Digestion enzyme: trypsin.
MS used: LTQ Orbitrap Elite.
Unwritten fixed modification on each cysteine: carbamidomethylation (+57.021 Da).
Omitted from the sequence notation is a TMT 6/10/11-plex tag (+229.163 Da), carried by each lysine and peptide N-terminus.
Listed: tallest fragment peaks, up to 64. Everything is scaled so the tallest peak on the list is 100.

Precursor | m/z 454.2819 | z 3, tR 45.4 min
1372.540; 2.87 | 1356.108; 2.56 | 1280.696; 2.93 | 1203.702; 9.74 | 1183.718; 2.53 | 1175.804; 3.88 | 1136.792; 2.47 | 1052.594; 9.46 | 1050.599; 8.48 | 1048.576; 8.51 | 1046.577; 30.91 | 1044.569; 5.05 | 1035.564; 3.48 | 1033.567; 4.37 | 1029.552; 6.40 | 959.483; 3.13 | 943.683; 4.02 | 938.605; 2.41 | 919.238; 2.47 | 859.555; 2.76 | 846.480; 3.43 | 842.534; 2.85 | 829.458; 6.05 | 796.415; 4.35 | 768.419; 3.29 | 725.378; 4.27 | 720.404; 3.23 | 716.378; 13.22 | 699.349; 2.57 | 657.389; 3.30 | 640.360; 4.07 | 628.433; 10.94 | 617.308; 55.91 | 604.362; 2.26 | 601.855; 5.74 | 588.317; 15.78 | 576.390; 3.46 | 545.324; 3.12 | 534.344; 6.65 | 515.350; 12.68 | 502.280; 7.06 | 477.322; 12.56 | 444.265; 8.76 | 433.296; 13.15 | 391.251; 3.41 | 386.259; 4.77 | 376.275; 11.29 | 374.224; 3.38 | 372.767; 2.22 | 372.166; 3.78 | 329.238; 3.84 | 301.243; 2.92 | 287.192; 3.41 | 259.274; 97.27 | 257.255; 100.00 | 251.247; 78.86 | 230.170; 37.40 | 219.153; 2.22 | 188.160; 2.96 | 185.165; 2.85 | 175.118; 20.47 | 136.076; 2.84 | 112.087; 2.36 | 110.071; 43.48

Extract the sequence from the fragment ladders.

The precursor at m/z 454.2819, charge 3+, has a neutral mass of 1359.824 Da.

b ions read from the N-terminal end; the starting point is a proton (1.007):
b1 287.192: +286.185 = G with the terminal +229.16
b2 374.224: +87.032 = S
b3 502.280: +128.056 = Q
b4 617.308: +115.028 = D
b5 716.378: +99.070 = V
b6 829.458: +113.080 = L/I
Gap from the last b ion to MH+ - H2O: 513.36 = a gap, perhaps K(+229.16) + R

That gives GSQDVL(513.36 Da); these steps do not settle the rest. L is written for L/I.

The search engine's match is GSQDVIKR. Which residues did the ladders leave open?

513.36: K[TMT6plex]R, 513.359 by calculation
Whole peptide: calculated 1359.824 Da, measured 1359.824.

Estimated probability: 0.99
Fragment ions:
m/z 112.087: imm. R-NH3
m/z 175.118: y1
m/z 230.170: tag ion
m/z 287.192: b1
m/z 372.767: y4++
m/z 374.224: b2
m/z 502.280: b3
m/z 515.350: y2-NH3
m/z 617.308: b4
m/z 628.433: y3-NH3
m/z 699.349: b5-NH3
m/z 716.378: b5
m/z 829.458: b6
m/z 842.534: y5-NH3
m/z 859.555: y5